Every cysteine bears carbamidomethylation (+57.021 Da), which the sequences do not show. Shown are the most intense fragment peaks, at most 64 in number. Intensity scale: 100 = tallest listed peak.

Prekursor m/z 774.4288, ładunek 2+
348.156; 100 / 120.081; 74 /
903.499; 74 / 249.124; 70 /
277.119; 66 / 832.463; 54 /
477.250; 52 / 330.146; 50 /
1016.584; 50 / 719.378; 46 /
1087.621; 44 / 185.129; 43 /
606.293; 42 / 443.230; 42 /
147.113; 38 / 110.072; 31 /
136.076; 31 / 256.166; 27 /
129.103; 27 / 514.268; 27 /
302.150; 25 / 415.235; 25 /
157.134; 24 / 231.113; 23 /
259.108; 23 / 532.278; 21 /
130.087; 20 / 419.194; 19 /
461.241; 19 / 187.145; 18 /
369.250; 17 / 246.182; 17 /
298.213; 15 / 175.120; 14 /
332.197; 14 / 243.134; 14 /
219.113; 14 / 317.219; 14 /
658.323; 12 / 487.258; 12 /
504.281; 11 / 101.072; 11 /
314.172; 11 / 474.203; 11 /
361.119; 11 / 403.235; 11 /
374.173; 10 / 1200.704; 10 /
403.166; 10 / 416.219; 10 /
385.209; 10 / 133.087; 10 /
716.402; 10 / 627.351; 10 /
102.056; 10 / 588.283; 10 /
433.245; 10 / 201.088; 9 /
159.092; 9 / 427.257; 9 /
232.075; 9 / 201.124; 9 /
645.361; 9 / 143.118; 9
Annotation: {"y(1) +K": 147.11, "y(2) +V": 246.18, "y(3) +A": 317.22, "y(4) +C": 477.25, "y(5) +E": 606.29, "y(6) +L": 719.38, "y(7) +I": 832.46, "y(8) +A": 903.50, "y(9) +L": 1016.58, "y(10) +A": 1087.62, "y(11) +L": 1200.70, "b(2) +EF": 277.12, "b(3) +A": 348.16, "b(4) +L": 461.24, "b(5) +A": 532.28, "b(6) +L": 645.36, "b(7) +A": 716.40, "y(1)-H2O": 129.10, "y(1)-NH3": 130.09, "y(5)-H2O": 588.28, "b(2)-H2O": 259.11, "b(3)-H2O": 330.15, "b(4)-H2O": 443.23, "b(5)-H2O": 514.27, "b(6)-H2O": 627.35, "a(1)": 102.06, "a(2)": 249.12, "a(4)": 433.25, "a(5)": 504.28, "internal AL-CO": 157.13, "internal AL": 185.13, "internal FA": 219.11, "internal CA": 232.08, "internal LE": 243.13, "internal ALA": 256.17, "internal LAL": 298.21, "internal FAL": 332.20, "internal ECA": 361.12, "internal ALAL": 369.25, "internal LEC": 403.17, "internal FALA": 403.24, "internal AILE": 427.26, "internal LECA": 474.20, "F immonium": 120.08}
Match: EFALALAILECAVK (secure, 99%)
Precursor error: +0.1 ppm
Explained intensity: 80%
Species: Homo sapiens
Order not fixed by the main ion series: E1-F2

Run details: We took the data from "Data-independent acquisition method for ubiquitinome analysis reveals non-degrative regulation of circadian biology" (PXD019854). Biological source: Homo sapiens. The sample: strain: U2OS; material: cells; treatment: MG132 (proteasome inhibitor); dose: 10 µM; time: 4 h; medium: DMEM with 10% fetal bovine serum; extract: diGly (K-ε-GG) antibody enrichment; fraction: pool P2. Enzyme used for proteolysis: trypsin. Acquisition details: instrument Q Exactive, fragmentation HCD.